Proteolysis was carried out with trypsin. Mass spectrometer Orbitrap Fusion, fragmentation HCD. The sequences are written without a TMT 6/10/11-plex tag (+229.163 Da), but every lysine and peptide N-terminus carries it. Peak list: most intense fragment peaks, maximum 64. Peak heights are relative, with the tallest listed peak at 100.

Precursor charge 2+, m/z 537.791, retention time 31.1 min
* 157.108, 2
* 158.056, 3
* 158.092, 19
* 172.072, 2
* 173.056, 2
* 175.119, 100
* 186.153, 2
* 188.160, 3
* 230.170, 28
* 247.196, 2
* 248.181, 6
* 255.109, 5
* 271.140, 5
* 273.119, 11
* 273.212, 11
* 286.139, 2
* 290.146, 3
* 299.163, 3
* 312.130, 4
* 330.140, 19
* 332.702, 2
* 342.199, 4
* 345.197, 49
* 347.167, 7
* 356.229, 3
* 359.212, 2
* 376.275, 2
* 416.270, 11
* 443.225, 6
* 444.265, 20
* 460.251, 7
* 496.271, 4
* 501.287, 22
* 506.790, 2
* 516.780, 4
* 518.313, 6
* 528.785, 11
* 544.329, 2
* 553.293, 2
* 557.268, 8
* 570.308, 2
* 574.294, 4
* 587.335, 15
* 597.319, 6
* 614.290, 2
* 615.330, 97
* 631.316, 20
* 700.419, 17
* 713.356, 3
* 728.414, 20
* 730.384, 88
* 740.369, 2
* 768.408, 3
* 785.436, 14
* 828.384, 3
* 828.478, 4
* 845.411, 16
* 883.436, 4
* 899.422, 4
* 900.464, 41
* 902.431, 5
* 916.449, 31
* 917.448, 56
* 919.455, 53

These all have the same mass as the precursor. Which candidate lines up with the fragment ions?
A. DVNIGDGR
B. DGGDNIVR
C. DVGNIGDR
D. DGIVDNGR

The answer is C.

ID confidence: 0.99
Interpreted peaks:
y1-H2O+ 157.11
y1-NH3+ 158.09
GN internal 172.07
GD internal 173.06
y1+ 175.12
tag ion 230.17
VGN internal 271.14
y2-NH3+ 273.12
IGD internal 286.14
y2+ 290.15
y3-NH3+ 330.14
b1+ 345.20
y3+ 347.17
a2+ 416.27
y4-NH3+ 443.23
b2+ 444.27
y4+ 460.25
b3+ 501.29
parent-H2O++ 528.79
y5-NH3+ 557.27
y5+ 574.29
a4+ 587.34
b4-H2O+ 597.32
y6-NH3+ 614.29
b4+ 615.33
y6+ 631.32
a5+ 700.42
y7-NH3+ 713.36
b5+ 728.41
y7+ 730.38
b6-NH3+ 768.41
b6+ 785.44
b7-NH3+ 883.44
b7+ 900.46